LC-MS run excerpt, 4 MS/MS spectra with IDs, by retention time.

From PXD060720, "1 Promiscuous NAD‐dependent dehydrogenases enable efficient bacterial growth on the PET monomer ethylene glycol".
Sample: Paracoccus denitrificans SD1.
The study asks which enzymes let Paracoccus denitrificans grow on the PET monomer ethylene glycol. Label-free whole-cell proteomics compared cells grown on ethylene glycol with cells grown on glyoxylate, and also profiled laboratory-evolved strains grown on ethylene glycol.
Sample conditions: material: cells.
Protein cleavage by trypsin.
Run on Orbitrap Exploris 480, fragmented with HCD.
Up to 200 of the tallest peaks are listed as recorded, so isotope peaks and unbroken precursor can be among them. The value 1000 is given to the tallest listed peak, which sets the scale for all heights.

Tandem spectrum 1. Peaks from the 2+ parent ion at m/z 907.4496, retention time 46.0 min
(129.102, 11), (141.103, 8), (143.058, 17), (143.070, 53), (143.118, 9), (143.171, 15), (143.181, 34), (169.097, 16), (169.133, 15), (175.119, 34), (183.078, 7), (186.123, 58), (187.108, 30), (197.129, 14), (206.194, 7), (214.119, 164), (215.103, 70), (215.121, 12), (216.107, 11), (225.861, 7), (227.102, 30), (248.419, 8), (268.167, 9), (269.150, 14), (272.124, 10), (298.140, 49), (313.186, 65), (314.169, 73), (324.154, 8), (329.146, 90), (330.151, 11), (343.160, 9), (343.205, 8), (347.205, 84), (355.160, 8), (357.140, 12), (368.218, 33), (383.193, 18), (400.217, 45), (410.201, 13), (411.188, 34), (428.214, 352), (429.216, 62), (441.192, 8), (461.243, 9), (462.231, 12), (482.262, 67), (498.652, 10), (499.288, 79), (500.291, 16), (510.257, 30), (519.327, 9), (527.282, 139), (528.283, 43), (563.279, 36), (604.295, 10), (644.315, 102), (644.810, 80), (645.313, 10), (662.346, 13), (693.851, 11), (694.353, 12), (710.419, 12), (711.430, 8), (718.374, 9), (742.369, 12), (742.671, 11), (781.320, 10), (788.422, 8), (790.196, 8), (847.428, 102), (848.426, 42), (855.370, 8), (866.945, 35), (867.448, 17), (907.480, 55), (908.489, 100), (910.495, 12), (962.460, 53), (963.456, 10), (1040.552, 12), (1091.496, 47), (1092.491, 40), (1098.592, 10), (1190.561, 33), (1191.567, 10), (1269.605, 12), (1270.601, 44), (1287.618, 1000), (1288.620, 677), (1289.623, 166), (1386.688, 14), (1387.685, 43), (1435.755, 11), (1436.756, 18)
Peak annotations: 169.133 VP-CO internal, 175.119 y1, 186.123 VN-CO internal, 187.108 a2, 197.129 VP internal, 214.119 VN internal, 215.103 b2, 215.121 VN internal isotope, 216.107 b2 isotope, 313.186 VNV internal, 314.169 b3, 329.146 DVN internal, 330.151 DVN internal isotope, 347.205 y3, 400.217 a4, 410.201 b4-H2O, 411.188 b4-NH3, 428.214 b4, 429.216 b4 isotope, 462.231 y4, 499.288 a5, 500.291 a5 isotope, 510.257 b5-NH3, 527.282 b5, 528.283 b5 isotope, 563.279 y5, 644.315 y12^2, 662.346 y6, 693.851 y13^2, 694.353 y13^2 isotope, 847.428 y8, 848.426 y8 isotope, 962.460 y9, 963.456 y9 isotope, 1091.496 y10, 1092.491 y10 isotope, 1190.561 y11, 1191.567 y11 isotope, 1269.605 y12-H2O, 1270.601 y12-NH3, 1287.618 y12, 1288.620 y12 isotope, 1289.623 y12 2nd isotope, 1386.688 y13
Best candidate: VDVNVPVEN[Deamidated]GQVTDATR
Match confidence: firm

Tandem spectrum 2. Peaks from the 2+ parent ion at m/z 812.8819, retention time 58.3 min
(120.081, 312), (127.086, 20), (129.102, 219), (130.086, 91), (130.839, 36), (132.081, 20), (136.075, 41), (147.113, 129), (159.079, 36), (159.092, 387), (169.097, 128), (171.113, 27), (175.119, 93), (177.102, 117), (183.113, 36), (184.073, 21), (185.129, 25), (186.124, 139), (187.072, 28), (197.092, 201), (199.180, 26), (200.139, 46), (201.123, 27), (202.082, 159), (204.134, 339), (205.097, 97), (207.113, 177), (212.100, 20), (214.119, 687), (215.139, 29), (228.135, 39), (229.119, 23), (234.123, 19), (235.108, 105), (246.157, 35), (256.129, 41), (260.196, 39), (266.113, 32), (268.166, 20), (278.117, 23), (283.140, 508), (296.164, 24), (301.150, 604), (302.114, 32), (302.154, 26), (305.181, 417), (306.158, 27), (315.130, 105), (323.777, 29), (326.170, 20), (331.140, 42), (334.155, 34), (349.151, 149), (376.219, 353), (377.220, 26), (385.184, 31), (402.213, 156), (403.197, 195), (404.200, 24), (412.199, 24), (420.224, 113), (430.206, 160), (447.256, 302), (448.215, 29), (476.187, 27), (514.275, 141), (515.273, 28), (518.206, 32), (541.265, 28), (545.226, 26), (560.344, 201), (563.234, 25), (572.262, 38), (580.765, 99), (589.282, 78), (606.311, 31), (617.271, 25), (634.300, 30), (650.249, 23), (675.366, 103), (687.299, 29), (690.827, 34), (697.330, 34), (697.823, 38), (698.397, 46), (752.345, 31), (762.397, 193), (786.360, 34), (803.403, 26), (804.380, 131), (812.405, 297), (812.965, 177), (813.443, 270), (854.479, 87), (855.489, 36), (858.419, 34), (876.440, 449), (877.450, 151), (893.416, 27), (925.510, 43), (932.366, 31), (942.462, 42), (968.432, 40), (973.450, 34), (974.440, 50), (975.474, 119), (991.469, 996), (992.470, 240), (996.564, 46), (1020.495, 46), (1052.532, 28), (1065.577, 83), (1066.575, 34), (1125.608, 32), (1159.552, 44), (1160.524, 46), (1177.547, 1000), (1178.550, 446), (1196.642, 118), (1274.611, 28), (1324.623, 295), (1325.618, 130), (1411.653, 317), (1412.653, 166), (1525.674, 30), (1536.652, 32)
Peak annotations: 120.081 immonium F, 129.102 y1-H2O, 130.086 y1-NH3, 147.113 y1, 159.092 immonium W, 184.073 NS-H2O internal, 185.129 LA internal, 186.124 a2, 197.092 b2-NH3, 201.123 DL-CO internal, 202.082 NS internal, 204.134 y2, 207.113 SF-CO internal, 214.119 b2, 229.119 DL internal, 235.108 SF internal, 283.140 b3-H2O, 301.150 b3, 302.114 WD internal, 302.154 b3 isotope, 305.181 y3, 306.158 FW-CO internal, 331.140 NSF-H2O internal, 334.155 FW internal, 349.151 NSF internal, 376.219 y4, 377.220 y4 isotope, 420.224 a4, 430.206 b4-H2O, 447.256 y5, 448.215 b4, 560.344 y6, 580.765 y11-NH3^2, 589.282 y11^2, 617.271 b5-NH3, 634.300 b5, 675.366 y7, 762.397 y8, 876.440 y9, 877.450 y9 isotope, 973.450 y10-H2O, 974.440 y10-NH3, 991.469 y10, 992.470 y10 isotope, 1160.524 y11-NH3, 1177.547 y11, 1178.550 y11 isotope, 1324.623 y12, 1325.618 y12 isotope, 1411.653 y13, 1412.653 y13 isotope
Best candidate: VNSFWDNSDLAATGK
Match confidence: firm

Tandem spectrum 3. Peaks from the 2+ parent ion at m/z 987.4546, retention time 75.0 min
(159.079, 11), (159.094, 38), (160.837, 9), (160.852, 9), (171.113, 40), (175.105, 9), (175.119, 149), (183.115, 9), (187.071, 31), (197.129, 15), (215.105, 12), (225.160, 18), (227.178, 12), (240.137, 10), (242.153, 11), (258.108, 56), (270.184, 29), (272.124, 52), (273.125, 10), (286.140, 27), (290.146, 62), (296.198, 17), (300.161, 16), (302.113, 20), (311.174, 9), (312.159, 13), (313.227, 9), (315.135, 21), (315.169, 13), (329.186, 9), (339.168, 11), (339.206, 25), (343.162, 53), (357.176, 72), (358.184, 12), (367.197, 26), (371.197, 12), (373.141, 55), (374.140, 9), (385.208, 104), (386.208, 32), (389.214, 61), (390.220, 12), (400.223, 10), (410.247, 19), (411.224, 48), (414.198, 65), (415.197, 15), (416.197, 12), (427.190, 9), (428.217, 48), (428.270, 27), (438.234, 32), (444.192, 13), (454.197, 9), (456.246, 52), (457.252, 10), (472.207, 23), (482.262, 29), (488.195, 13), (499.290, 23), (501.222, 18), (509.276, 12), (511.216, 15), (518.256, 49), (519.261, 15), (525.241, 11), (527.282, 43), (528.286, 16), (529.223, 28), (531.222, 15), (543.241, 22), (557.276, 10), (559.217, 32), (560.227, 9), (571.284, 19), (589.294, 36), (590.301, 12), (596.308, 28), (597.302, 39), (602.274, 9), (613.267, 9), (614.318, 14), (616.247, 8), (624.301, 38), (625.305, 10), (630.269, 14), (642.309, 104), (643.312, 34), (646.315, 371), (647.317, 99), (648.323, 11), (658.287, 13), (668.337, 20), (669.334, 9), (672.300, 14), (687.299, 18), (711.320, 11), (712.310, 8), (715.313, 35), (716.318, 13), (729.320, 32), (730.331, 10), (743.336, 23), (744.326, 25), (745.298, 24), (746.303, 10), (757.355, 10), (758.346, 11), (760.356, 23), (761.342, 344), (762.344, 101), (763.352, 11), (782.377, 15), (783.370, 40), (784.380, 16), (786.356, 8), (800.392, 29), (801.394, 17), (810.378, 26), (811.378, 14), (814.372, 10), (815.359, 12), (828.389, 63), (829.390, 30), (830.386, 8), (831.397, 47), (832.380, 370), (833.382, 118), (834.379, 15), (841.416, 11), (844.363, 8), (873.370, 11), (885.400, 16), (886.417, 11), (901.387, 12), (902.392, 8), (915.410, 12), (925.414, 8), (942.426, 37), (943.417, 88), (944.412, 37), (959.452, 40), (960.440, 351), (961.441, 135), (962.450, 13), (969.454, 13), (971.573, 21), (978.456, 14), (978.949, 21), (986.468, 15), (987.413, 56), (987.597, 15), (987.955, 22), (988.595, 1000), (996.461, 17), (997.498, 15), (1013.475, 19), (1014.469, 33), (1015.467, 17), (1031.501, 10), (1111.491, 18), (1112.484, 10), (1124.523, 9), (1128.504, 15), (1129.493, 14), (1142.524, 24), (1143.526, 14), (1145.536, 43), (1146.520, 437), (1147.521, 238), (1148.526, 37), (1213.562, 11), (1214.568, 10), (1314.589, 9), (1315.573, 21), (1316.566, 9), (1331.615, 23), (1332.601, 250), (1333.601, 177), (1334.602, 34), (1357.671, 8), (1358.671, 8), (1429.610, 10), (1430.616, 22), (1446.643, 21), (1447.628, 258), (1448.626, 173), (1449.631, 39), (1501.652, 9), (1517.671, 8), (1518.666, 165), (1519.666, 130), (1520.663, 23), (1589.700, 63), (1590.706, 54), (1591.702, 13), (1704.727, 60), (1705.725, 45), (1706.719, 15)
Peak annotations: 159.094 immonium W, 171.113 b2, 175.119 y1, 187.071 DA internal, 258.108 DAA internal, 270.184 b3, 272.124 GVD internal, 273.125 GVD internal isotope, 286.140 VDA internal, 290.146 y2, 302.113 DW internal, 343.162 GVDA internal, 357.176 VDAA internal, 367.197 b4-H2O, 385.208 b4, 386.208 b4 isotope, 389.214 y3, 390.220 y3 isotope, 438.234 b5-H2O, 456.246 b5, 457.252 b5 isotope, 472.207 y9-NH3^2, 488.195 DWW internal, 499.290 a6, 501.222 WWQ internal, 509.276 b6-H2O, 518.256 y4, 519.261 y4 isotope, 527.282 b6, 528.286 b6 isotope, 571.284 y5-H2O, 589.294 y5, 590.301 y5 isotope, 614.318 a7, 616.247 DWWQ internal, 624.301 b7-H2O, 625.305 b7-H2O isotope, 642.309 b7, 643.312 b7 isotope, 646.315 y6, 647.317 y6 isotope, 648.323 y6 2nd isotope, 658.287 y11-NH3^2, 715.313 y12-H2O^2, 743.336 y7-H2O, 761.342 y7, 762.344 y7 isotope, 763.352 y7 2nd isotope, 800.392 a8, 801.394 a8 isotope, 810.378 b8-H2O, 811.378 b8-H2O isotope, 814.372 y8-H2O, 815.359 y8-NH3, 828.389 b8, 829.390 b8 isotope, 832.380 y8, 833.382 y8 isotope, 834.379 y8 2nd isotope, 942.426 y9-H2O, 943.417 y9-NH3, 944.412 y9-NH3 isotope, 960.440 y9, 961.441 y9 isotope, 962.450 y9 2nd isotope, 978.456 p-H2O^2, 978.949 p-NH3^2, 986.468 a9, 996.461 b9-H2O, 1014.469 b9, 1015.467 b9 isotope, 1124.523 b10-H2O, 1128.504 y10-H2O, 1129.493 y10-NH3, 1142.524 b10, 1143.526 b10 isotope, 1146.520 y10, 1147.521 y10 isotope, 1148.526 y10 2nd isotope, 1213.562 b11, 1214.568 b11 isotope, 1314.589 y11-H2O, 1315.573 y11-NH3, 1316.566 y11-NH3 isotope, 1332.601 y11, 1333.601 y11 isotope, 1334.602 y11 2nd isotope, 1429.610 y12-H2O, 1447.628 y12, 1448.626 y12 isotope, 1449.631 y12 2nd isotope, 1518.666 y13, 1519.666 y13 isotope, 1520.663 y13 2nd isotope, 1589.700 y14, 1590.706 y14 isotope, 1591.702 y14 2nd isotope, 1704.727 y15, 1705.725 y15 isotope, 1706.719 y15 2nd isotope
Best candidate: LGVDAADWWQAN[Deamidated]GAEVDR
Match confidence: firm

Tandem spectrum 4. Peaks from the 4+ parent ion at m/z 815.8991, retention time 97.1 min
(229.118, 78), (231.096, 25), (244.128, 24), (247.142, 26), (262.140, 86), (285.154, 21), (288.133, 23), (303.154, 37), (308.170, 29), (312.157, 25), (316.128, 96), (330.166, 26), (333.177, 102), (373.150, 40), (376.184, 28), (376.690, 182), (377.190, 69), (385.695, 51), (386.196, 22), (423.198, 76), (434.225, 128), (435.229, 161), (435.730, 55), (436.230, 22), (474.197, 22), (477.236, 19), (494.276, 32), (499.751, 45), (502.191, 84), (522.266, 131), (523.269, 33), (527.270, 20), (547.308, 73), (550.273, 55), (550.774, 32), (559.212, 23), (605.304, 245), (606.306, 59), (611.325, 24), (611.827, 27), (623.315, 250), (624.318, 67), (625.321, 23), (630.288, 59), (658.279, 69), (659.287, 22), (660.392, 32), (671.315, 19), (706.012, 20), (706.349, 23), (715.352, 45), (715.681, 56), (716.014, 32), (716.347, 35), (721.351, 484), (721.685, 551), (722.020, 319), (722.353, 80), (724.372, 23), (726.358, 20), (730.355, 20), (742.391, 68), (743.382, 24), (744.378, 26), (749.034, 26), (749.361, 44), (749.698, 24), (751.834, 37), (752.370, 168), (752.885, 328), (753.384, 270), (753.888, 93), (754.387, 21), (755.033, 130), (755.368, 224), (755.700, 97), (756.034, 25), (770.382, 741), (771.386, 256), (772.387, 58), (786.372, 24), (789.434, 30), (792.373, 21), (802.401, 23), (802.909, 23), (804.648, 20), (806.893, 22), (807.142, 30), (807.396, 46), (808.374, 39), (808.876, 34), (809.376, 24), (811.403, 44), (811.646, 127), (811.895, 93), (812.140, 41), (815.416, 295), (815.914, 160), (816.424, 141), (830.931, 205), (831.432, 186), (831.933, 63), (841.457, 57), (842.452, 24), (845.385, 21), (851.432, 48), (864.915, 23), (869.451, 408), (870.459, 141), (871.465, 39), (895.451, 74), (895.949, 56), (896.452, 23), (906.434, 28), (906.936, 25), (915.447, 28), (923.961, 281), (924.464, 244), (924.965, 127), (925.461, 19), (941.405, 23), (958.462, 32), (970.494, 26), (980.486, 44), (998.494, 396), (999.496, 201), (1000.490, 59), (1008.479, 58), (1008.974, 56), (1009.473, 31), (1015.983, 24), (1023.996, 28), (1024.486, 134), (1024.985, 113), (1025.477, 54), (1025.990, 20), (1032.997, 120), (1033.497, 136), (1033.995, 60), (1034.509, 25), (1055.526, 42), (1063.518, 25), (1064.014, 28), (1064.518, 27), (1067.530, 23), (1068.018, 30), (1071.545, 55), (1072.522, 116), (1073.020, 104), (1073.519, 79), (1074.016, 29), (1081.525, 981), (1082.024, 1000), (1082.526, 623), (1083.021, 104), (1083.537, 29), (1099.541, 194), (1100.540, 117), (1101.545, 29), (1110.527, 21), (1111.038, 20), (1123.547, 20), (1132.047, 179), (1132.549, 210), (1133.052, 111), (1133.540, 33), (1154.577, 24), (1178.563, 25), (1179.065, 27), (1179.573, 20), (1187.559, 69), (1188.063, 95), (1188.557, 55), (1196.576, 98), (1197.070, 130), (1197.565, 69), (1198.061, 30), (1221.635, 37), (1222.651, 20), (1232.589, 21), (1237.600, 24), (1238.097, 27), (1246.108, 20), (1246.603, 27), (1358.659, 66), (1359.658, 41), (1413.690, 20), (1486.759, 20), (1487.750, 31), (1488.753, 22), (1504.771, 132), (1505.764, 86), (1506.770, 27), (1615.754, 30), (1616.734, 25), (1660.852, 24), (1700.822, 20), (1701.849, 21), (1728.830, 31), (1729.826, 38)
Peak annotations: 229.118 LD internal, 231.096 ET internal, 244.128 y2-H2O, 247.142 FV internal, 262.140 y2, 288.133 PW[Dioxidation]-CO internal, 303.154 b6-H2O^2, 308.170 b3, 312.157 b6^2, 316.128 PW[Dioxidation] internal, 330.166 VET internal, 333.177 y3, 373.150 PW[Dioxidation]G internal, 376.184 FVE internal, 376.690 b7-H2O^2, 377.190 b7-H2O^2 isotope, 385.695 b7^2, 386.196 b7^2 isotope, 423.198 b4, 434.225 y4, 435.229 b8^2, 435.730 b8^2 isotope, 436.230 b8^2 2nd isotope, 474.197 TPW[Dioxidation]G internal, 477.236 TFVE internal, 499.751 b9^2, 502.191 PW[Dioxidation]GE internal, 522.266 b5, 523.269 b5 isotope, 547.308 y5, 550.273 b10^2, 550.774 b10^2 isotope, 559.212 PW[Dioxidation]GEG internal, 605.304 b6-H2O, 606.306 b6-H2O isotope, 611.325 y10^2, 611.827 y10^2 isotope, 623.315 b6, 624.318 b6 isotope, 625.321 b6 2nd isotope, 658.279 PW[Dioxidation]GEGV internal, 659.287 PW[Dioxidation]GEGV internal isotope, 660.392 y6, 721.351 y19^3, 721.685 y19^3 isotope, 722.020 y19^3 2nd isotope, 722.353 y19^3 3rd isotope, 742.391 a7, 744.378 y13-NH3^2, 752.370 b7-H2O, 752.885 y13^2, 753.384 y13^2 isotope, 753.888 y13^2 2nd isotope, 754.387 y13^2 3rd isotope, 755.033 y20^3, 755.368 y20^3 isotope, 755.700 y20^3 2nd isotope, 756.034 y20^3 3rd isotope, 770.382 b7, 771.386 b7 isotope, 772.387 b7 2nd isotope, 789.434 y7, 811.403 p-H2O^4, 811.646 p-NH3^4, 811.895 p-NH3^4 isotope, 812.140 p-NH3^4 2nd isotope, 830.931 y15^2, 831.432 y15^2 isotope, 831.933 y15^2 2nd isotope, 841.457 a8, 851.432 b8-H2O, 869.451 b8, 870.459 b8 isotope, 871.465 b8 2nd isotope, 895.451 y16^2, 895.949 y16^2 isotope, 896.452 y16^2 2nd isotope, 915.447 y17-NH3^2, 923.961 y17^2, 924.464 y17^2 isotope, 924.965 y17^2 2nd isotope, 925.461 y17^2 3rd isotope, 970.494 a9, 980.486 b9-H2O, 998.494 b9, 999.496 b9 isotope, 1023.996 y18-H2O^2, 1024.486 y18-NH3^2, 1024.985 y18-NH3^2 isotope, 1032.997 y18^2, 1033.497 y18^2 isotope, 1033.995 y18^2 2nd isotope, 1071.545 a10, 1072.522 y19-H2O^2, 1073.020 y19-H2O^2 isotope, 1073.519 y19-H2O^2 2nd isotope, 1074.016 y19-H2O^2 3rd isotope, 1081.525 y19^2, 1082.024 y19^2 isotope, 1082.526 y19^2 2nd isotope, 1083.021 y19^2 3rd isotope, 1099.541 b10, 1100.540 b10 isotope, 1101.545 b10 2nd isotope, 1132.047 y20^2, 1132.549 y20^2 isotope, 1133.052 y20^2 2nd isotope, 1187.559 y21-H2O^2, 1188.063 y21-H2O^2 isotope, 1188.557 y21-H2O^2 2nd isotope, 1221.635 y10, 1237.600 y22-NH3^2, 1238.097 y22-NH3^2 isotope, 1246.108 y22^2, 1246.603 y22^2 isotope, 1486.759 y13-H2O, 1487.750 y13-H2O isotope, 1488.753 y13-H2O 2nd isotope, 1504.771 y13, 1505.764 y13 isotope, 1506.770 y13 2nd isotope, 1660.852 y15
Best candidate: HGLDVTFVETPW[Dioxidation]GEGVPADRFEEILTADK
Match confidence: good